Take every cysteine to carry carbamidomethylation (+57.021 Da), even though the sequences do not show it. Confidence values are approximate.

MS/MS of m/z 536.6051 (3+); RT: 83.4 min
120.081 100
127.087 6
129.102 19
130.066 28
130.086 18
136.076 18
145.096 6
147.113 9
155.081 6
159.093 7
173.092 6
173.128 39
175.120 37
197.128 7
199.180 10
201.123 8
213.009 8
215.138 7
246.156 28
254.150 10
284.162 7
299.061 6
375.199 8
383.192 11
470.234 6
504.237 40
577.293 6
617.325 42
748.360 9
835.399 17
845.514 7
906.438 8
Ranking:
1. EGITSITASMIEEAR 0.99
Error: +3.9 ppm
Backbone bonds with an ion: 8 of 14
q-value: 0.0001
Measured neutral mass: 1606.793 Da
Residues the ladder does not order: E1-T7
Interpreted peaks: 175.120 = y1, 246.156 = y2, 375.199 = y3, 383.192 = b4-H2O, 504.237 = y4, 617.325 = y5, 748.360 = y6, 835.399 = y7, 906.438 = y8

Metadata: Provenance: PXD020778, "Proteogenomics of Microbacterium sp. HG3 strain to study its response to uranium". The sample under study is from Microbacterium sp. Sample details: strain: HG3. Cleaved with trypsin. Instrument | Q Exactive HF.